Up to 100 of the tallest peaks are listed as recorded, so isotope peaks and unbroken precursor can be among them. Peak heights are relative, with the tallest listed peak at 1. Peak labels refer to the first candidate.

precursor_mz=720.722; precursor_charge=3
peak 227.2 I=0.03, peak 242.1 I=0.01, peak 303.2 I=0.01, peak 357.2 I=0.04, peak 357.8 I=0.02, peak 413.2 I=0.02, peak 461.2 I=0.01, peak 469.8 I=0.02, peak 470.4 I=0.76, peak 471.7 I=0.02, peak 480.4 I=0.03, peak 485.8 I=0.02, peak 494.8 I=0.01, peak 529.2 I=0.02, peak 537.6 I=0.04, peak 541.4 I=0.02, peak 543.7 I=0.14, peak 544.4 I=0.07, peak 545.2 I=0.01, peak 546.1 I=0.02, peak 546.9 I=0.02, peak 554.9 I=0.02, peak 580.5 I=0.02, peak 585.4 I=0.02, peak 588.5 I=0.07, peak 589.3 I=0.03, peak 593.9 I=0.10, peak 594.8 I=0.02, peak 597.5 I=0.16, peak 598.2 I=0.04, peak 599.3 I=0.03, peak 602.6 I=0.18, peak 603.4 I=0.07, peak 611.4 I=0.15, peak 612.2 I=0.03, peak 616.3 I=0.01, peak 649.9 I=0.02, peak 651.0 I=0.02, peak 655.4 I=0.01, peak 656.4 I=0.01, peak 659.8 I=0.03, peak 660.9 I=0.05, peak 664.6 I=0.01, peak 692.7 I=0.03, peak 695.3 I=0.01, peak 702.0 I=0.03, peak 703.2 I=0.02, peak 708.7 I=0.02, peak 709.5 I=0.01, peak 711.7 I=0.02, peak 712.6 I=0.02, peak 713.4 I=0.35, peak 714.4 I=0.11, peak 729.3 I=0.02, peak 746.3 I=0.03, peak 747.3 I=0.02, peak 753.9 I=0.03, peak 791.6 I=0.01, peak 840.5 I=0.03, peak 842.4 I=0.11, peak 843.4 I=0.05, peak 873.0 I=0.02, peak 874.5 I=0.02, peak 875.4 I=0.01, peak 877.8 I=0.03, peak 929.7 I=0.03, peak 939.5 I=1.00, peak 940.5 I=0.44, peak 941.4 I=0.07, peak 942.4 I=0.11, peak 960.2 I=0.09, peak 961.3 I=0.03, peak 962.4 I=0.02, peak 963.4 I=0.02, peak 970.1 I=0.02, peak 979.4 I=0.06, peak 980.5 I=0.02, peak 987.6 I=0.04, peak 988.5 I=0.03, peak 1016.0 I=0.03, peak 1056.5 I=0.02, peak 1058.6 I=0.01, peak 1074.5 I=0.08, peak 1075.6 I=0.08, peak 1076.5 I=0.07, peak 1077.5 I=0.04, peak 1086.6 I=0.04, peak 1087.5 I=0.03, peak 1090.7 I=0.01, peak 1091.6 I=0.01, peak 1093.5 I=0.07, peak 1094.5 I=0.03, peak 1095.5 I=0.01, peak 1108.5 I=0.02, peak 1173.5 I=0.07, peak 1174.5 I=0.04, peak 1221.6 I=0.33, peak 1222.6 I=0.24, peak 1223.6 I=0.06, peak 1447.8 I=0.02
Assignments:
713.4,y7
357.2,y7^2
842.4,y8
939.5,y9
470.4,y9^2
1086.6,y10
543.7,y10^2
1173.5,y11
660.9,y12^2
753.9,y13^2
960.2,y17^2
840.5,b7
987.6,b8
1074.5,b9
1221.6,b10
611.4,b10^2
659.8,b11^2
602.6,b10-H2O^2 or b10-NH3^2
714.4,y7 M+1
843.4,y8 M+1
940.5,y9 M+1
988.5,b8 M+1
1087.5,y10 M+1
1174.5,y11 M+1
1222.6,b10 M+1
Candidate: IKLGNQWFSFPEPEALVGK, probability 99%
Mods: none | Matched intensity: 66% | Backbone bonds with an ion: 8 of 18 | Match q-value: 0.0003 | Observed mass: 2159.144 Da | Stretches of unproven order: I1-K2, L3-Q6, P13-K19

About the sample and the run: Sample details: run type: standard; material: synthetic tryptic peptide pool. Recorded with CID fragmentation (instrument: Orbitrap Fusion ETD). Expect fragment mass errors of up to 0.5 m/z. Origin: chemical peptide synthesis.